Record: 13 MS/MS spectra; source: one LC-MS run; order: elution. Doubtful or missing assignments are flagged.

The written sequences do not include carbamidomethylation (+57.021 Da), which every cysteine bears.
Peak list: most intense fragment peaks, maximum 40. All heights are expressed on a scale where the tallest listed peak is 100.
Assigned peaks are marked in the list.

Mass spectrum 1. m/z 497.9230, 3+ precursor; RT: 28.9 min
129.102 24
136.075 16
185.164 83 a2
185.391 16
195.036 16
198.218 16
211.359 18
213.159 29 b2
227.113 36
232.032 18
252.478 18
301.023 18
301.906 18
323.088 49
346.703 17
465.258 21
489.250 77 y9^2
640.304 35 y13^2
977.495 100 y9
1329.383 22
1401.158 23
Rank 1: IVGGGMPVGCFGGKR, probability 60%

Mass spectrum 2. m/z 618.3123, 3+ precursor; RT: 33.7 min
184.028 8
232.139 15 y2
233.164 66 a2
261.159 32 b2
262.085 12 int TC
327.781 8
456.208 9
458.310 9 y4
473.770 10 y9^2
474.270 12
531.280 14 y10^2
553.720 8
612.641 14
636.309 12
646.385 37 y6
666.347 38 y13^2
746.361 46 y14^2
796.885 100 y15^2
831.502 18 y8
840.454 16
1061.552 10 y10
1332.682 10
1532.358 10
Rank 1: FLTCGNVDDGKSTLIGR, probability 99%

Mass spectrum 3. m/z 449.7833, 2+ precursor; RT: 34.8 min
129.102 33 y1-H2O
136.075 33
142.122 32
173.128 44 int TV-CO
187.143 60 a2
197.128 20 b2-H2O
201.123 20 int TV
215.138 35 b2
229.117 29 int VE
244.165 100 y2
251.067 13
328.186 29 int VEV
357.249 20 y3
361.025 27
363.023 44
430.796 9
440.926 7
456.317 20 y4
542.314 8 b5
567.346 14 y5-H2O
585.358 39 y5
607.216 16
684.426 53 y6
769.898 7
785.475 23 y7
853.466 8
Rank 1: LTVEVLPK, probability 99%

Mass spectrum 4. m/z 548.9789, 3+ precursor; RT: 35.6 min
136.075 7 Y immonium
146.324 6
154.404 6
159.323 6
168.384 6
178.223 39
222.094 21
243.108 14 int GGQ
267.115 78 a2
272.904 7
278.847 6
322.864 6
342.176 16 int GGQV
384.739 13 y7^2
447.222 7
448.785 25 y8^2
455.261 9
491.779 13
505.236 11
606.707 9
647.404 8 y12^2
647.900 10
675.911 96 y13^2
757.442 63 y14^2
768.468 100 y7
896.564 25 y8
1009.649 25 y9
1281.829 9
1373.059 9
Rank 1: MYGGQVIKPGNIIVR, probability 90%

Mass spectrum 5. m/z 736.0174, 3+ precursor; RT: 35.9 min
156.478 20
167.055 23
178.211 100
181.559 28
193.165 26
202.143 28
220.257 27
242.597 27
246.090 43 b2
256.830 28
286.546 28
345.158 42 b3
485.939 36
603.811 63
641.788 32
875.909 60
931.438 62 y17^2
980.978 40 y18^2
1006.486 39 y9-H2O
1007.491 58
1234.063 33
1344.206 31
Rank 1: MNVISAKDHGEAFNMLESGR, probability 60%

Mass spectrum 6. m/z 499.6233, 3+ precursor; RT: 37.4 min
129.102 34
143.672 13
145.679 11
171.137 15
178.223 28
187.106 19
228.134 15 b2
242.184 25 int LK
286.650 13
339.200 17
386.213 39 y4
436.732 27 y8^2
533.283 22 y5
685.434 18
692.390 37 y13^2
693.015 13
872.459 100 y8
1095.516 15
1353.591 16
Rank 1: LNGVLKPELFPGRG, probability 90%

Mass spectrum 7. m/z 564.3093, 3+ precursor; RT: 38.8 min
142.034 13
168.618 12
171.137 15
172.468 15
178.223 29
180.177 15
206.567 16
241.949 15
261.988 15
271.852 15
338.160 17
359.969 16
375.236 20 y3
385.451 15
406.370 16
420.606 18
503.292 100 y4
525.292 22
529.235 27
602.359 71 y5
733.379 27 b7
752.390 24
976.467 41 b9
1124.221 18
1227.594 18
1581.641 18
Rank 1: KALGEAYENLVQTVR, probability 90%

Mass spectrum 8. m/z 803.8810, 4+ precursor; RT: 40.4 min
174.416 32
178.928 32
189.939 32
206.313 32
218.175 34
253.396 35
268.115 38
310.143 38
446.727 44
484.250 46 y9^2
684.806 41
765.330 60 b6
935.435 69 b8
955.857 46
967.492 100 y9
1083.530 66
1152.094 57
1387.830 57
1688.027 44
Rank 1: TRCAFEVAAYDQGANVTYIDPNSSQIGHK, probability 60%

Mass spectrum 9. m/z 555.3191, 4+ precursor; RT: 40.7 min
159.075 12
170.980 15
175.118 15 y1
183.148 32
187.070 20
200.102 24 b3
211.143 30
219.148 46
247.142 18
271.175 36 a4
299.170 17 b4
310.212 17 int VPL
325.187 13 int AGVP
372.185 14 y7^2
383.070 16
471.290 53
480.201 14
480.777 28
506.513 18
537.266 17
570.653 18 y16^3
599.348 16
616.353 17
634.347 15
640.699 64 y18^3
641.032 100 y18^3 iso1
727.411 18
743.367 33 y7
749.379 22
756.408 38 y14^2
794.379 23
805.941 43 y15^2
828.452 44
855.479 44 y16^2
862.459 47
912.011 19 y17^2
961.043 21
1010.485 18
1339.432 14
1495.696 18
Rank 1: AAGVPLVVAVNKIDKPGADLDR, probability 90%

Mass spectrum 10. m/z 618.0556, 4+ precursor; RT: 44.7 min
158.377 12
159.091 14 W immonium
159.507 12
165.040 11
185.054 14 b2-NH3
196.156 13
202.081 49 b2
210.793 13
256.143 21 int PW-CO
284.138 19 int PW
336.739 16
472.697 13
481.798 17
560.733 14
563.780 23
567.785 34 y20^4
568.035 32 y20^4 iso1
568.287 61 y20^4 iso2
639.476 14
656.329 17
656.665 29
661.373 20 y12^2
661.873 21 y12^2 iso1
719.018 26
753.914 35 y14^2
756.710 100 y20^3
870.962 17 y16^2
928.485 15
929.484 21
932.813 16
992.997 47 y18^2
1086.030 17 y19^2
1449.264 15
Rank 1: SNPWEDFSGQFNKGDKITGTIK, probability 90%

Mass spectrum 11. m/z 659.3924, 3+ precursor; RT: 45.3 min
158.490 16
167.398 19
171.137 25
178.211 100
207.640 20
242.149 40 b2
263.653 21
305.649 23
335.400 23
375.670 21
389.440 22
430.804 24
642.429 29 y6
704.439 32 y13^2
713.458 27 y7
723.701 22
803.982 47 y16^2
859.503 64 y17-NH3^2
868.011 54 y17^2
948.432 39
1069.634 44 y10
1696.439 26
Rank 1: LQQGAAPLKENLAAAVLIR, probability 90%

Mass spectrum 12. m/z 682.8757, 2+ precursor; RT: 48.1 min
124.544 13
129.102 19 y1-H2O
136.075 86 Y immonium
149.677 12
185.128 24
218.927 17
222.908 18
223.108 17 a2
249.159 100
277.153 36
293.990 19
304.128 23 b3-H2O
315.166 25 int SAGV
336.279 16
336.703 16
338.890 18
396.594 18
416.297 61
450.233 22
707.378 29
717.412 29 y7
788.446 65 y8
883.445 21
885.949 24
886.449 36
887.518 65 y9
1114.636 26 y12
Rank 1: YSAGVVALDLATGK, probability 90%

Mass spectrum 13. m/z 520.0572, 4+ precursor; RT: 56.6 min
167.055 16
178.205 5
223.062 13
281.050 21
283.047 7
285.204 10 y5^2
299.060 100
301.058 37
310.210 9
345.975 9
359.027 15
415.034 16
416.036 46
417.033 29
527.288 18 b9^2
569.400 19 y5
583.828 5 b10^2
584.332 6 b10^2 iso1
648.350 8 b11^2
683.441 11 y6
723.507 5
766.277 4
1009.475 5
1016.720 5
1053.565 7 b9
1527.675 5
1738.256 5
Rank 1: LFKDHDLALLEVNPLVIK, probability 90%

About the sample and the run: Proteolytic enzyme: trypsin. Acquired on Orbitrap Fusion Lumos with HCD.